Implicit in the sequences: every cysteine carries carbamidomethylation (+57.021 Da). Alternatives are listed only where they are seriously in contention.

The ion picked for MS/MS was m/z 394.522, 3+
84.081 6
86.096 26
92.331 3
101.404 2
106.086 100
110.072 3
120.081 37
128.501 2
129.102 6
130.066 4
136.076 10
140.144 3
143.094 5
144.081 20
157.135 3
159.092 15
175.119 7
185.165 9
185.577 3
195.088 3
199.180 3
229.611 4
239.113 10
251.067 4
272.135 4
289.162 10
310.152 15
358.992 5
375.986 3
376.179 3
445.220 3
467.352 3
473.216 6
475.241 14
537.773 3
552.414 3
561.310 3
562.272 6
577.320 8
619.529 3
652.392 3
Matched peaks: 120.081 (immonium F); 310.152 (b3); 159.092 (immonium W); 475.241 (y3); 239.113 (b2); 289.162 (y2); 136.076 (immonium Y); 175.119 (y1); 562.272 (y4); 473.216 (b4); 229.611 (y3-NH3(2+)); 272.135 (y2-NH3); 110.072 (immonium H); 445.220 (a4)
Hits:
- THAYFSWNR 99%
Mods: none
Calculated monoisotopic mass: 1180.5414 Da
Matched intensity: 38%
Bond coverage: 7 of 8
Neutral mass: 1180.544 Da
Residues the ladder does not order: T1-H2

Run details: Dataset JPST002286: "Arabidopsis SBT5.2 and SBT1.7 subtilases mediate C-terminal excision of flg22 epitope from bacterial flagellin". Apoplastic fluid or o-chlorophenol-extracted culture medium proteins (or gel pieces) reduced with TCEP, alkylated, Lys-C/trypsin digested, C18 desalted; flagellin digests extracted without trypsin. Nano-LC C18, Q Exactive DDA, HCD top10. Experimental condition: organism: Arabidopsis thaliana; strain: Columbia; material: native 2D gel piece of submerged culture medium; genotype: wild type; medium: B5 liquid medium with 1% sucrose; extract: in-gel Lys-C/trypsin digest. enzyme=trypsin. Fragment spectra were generated by HCD and measured on Q Exactive.